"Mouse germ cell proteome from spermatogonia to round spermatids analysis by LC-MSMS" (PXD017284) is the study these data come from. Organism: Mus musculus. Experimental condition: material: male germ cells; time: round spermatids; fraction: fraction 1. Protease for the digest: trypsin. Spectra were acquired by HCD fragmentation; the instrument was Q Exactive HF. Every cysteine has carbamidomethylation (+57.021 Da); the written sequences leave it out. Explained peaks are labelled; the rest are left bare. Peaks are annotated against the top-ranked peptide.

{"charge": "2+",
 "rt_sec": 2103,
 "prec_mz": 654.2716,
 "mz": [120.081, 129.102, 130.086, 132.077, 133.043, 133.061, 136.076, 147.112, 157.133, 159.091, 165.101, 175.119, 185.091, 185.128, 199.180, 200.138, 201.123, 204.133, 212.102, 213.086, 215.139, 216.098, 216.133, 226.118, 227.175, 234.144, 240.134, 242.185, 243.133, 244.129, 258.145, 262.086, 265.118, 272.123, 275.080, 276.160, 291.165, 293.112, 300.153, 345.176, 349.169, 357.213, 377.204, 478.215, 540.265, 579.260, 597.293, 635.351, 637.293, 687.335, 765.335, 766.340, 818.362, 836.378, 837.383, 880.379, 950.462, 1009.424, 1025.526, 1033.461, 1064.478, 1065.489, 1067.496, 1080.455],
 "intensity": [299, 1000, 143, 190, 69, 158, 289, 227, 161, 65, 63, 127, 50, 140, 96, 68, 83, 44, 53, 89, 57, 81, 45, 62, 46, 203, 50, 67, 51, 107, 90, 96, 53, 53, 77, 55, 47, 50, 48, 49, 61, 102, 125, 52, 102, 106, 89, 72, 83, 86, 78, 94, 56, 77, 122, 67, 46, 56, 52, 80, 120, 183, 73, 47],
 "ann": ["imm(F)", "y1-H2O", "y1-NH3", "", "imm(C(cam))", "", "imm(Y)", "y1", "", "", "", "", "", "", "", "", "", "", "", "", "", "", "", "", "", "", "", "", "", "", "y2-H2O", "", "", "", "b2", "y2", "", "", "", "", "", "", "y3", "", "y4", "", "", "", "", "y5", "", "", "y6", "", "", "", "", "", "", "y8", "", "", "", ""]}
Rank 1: NCSQMFYTEK (confident)
Error: -2.7 ppm; Share of listed intensity explained: 40%; Backbone bonds with an ion: 7 of 9; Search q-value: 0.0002; From protein: Zinc finger protein 541 (Znf541, Q0GGX2); Species: Mus musculus; Order taken from the database: N1-C2, S3-Q4